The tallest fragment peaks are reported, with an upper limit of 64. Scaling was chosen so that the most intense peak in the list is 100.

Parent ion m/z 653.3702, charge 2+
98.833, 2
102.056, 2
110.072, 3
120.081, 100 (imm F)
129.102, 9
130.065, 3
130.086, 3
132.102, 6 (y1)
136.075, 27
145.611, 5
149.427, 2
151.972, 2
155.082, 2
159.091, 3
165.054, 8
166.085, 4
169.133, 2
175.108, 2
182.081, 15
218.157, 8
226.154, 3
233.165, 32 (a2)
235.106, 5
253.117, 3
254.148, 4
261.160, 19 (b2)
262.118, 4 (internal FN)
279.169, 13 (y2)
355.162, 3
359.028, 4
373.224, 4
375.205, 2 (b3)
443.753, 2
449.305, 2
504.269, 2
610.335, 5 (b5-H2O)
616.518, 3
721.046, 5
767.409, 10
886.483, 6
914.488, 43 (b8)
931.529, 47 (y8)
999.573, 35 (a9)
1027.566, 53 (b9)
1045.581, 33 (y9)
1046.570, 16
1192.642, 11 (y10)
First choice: IFNPRTGQLFL
Posterior probability: 0.99
Modifications: none
Calculated mass: 1304.7241 Da
Intensity explained: 70%
Protein's organism: Homo sapiens
Precursor neutral mass: 1304.726 Da
Order taken from the database: P4-Q8

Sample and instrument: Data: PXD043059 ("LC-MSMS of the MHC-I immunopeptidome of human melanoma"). Sample organism: Homo sapiens. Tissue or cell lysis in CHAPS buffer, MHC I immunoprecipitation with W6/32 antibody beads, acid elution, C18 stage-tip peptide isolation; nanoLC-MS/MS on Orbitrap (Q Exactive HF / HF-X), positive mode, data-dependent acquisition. Experimental condition: extract: MHC class I immunoprecipitated peptides. Note that the peptides were measured with no protease digestion.